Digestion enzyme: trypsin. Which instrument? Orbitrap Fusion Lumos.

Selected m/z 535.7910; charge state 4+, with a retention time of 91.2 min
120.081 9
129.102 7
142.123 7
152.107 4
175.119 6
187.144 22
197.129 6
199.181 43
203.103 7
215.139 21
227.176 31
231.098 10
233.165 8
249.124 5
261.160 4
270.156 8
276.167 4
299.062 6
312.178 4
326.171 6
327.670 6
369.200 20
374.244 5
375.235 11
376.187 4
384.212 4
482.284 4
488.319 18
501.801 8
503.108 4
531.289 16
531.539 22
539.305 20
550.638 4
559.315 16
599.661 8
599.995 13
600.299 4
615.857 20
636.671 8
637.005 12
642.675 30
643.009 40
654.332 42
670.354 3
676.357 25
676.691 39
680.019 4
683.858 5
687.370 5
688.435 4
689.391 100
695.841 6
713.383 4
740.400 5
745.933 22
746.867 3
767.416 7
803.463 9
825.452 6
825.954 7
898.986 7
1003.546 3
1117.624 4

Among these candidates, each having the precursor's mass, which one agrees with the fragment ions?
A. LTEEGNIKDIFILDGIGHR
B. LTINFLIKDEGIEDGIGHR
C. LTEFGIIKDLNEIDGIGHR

LTEFGIIKDLNEIDGIGHR, choice C.

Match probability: 0.99
Peak identities:
imm(F): 120.08
y1: 175.12
a2: 187.14
b2-18: 197.13
b2: 215.14
y5^2: 270.16
y2: 312.18
b3-18: 326.17
y6^2: 327.67
y3: 369.20
y7^2: 384.21
y4: 482.28
p-18^4: 531.29
p-17^4: 531.54
y5: 539.31
y15^3: 550.64
y16^3: 599.66
y16^3 13C: 600.00
y17^3: 642.68
y17^3 13C: 643.01
y6: 654.33
y18^3: 676.36
y18^3 13C: 676.69
y12^2: 683.86
b12^2: 687.37
y13^2: 740.40
y7: 767.42
y15^2: 825.45
y15^2 13C: 825.95
y16^2: 898.99